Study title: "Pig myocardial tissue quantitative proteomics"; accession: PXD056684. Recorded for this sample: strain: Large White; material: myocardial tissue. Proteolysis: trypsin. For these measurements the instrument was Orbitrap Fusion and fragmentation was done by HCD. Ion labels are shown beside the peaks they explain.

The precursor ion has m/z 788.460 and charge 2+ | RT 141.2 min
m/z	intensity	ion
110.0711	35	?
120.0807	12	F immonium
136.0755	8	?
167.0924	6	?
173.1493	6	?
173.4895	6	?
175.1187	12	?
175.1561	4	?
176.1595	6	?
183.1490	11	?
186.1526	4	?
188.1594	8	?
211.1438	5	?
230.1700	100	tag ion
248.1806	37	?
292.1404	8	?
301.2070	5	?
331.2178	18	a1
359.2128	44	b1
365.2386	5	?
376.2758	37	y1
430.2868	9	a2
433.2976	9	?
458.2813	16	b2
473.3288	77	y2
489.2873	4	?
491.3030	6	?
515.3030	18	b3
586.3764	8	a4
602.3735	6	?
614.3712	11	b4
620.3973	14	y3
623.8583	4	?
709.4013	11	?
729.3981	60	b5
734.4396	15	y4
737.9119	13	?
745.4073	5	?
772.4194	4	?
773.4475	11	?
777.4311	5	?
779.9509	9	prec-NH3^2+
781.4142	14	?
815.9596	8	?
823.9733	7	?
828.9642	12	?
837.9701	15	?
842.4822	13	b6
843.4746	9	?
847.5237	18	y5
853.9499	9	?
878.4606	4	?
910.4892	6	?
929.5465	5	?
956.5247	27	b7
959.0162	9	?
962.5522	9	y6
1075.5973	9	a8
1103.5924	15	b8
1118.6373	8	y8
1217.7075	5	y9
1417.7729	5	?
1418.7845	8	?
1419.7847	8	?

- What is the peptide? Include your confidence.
  1) [+229.1629]-EVGVDINFPK[+229.1629] (confidence 0.99)

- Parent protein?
  AHNAK nucleoprotein (AHNAK, A0ABB5UP96), residues 5915 to 5924; the same sequence is also encoded elsewhere (other genes: 15).

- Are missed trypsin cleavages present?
  None were missed.